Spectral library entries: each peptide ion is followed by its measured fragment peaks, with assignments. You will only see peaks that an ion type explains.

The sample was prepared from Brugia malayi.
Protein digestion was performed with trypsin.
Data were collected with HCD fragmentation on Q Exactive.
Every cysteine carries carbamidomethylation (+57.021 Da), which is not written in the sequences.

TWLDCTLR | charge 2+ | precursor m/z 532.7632
133.04|122 imm C(cam)
158.09|103 y1-NH3
159.09|275 imm W
175.12|306 y1
260.14|687 a2
288.13|427 b2
549.28|367 y4
664.31|364 y5
777.39|1000 y6
Reliability: confident, 98%